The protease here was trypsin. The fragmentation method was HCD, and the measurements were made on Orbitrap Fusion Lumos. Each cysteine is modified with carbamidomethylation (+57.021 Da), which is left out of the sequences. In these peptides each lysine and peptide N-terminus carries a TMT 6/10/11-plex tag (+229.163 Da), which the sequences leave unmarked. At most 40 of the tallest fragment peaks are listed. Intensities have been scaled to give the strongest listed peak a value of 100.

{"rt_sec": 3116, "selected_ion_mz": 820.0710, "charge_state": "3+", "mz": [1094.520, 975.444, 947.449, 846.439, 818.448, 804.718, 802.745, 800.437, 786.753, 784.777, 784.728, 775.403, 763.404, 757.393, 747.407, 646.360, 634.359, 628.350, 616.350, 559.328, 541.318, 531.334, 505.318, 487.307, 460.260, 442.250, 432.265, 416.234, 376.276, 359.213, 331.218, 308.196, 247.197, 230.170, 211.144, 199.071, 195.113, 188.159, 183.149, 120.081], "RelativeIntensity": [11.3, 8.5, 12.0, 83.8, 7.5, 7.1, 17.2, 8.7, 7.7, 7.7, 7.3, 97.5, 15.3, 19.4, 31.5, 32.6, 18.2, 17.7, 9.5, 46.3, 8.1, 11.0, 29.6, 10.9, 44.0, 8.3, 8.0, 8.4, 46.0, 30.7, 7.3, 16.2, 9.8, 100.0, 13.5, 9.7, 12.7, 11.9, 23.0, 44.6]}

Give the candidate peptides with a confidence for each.
ETVSEAPPLLFS[+79.9663]DEEEK
Confidence: confident

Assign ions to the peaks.
y(1)	376.276
y(2)	505.318
y(3)	634.359
y(4)	763.404
b(1)	359.213
b(2)	460.260
b(3)	559.328
b(4)	646.360
b(5)	775.403
b(6)	846.439
y(2)-H2O	487.307
y(3)-H2O	616.350
y(6)-H3PO4	947.449
y(7)-H3PO4	1094.520
b(2)-H2O	442.250
b(3)-H2O	541.318
b(4)-H2O	628.350
b(5)-H2O	757.393
a(1)	331.218
a(2)	432.265
a(3)	531.334
a(5)	747.407
a(6)	818.448
int. PL-CO	183.149
int. PP	195.113
int. PL	211.144
int. PPL	308.196
immonium F	120.081
whole tag	230.170